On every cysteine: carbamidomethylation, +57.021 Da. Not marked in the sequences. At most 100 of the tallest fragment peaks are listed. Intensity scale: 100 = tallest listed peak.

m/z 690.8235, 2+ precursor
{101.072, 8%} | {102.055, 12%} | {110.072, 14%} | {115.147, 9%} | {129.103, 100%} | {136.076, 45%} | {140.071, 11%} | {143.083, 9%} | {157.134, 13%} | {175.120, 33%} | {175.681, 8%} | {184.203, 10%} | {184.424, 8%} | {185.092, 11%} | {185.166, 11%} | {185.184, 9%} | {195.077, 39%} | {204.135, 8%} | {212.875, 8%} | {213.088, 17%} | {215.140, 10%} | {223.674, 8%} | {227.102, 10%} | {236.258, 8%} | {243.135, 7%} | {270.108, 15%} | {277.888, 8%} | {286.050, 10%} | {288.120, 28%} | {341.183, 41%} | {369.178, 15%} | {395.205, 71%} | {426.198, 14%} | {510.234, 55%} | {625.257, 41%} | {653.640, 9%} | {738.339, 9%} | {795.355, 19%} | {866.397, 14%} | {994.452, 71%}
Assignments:
* 175.120 = y1 +R
* 395.205 = y3 +YG
* 510.234 = y4 +D
* 625.257 = y5 +N(deam)
* 738.339 = y6 +L
* 795.355 = y7 +G
* 866.397 = y8 +A
* 994.452 = y10 +GA
* 288.120 = b3 +ETG
* 213.088 = b2-H2O
* 270.108 = b3-H2O
* 369.178 = b4-H2O
* 426.198 = b5-H2O
* 102.055 = a1
* 143.083 = internal-AA
* 136.076 = imm. Y
Candidate: ETGVGAAGLN(deam)DYGR (almost certain, 99%)
PTMs: deamidation on N10
Mass error: +0.5 ppm
Explained intensity: 55%
Bonds covered: 9 of 13
Protein match: RNA polymerase II degradation factor 1 (SMACR_00817, A0A8S9A1L1)
Species: Sordaria macrospora

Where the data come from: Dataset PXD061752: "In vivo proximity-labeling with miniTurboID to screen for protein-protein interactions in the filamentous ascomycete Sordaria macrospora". organism=Sordaria macrospora. Sample details: material: mycelium, biotin affinity-enriched proteins; medium: Biomalt maize medium. enzyme=trypsin. Recorded on Q Exactive HF. Processing: isotope clusters collapsed and converted to charge 1; other peaks left as measured.